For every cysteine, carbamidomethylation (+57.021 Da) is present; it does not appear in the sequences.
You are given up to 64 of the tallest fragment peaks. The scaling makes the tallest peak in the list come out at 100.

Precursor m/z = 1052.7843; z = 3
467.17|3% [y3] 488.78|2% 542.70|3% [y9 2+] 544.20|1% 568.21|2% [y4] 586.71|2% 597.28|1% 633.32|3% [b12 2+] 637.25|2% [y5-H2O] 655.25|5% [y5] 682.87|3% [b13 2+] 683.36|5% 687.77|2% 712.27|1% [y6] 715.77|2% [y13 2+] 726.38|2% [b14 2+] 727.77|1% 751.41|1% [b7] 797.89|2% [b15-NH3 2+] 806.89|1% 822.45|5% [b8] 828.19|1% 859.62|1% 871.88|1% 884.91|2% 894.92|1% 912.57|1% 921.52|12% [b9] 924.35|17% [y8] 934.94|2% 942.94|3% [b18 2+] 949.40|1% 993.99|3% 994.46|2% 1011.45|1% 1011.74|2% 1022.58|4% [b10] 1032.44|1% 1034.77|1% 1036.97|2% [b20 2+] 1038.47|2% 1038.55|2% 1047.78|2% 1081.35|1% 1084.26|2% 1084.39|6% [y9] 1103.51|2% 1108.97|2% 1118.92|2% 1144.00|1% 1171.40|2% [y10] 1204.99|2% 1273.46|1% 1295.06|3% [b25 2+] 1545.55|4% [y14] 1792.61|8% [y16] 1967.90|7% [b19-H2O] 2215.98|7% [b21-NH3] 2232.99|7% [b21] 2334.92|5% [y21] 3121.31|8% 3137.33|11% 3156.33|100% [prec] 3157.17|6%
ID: LISSHNVAVTQDVSCDGTTSCPDGSTCCK, high, 99%
Elemental formula: C123H202N38O51S4 | Neutral mass: 3155.331 Da

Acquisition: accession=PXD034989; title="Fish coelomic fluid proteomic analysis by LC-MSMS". The proteins were cleaved with trypsin. Spectra were acquired on timsTOF Pro.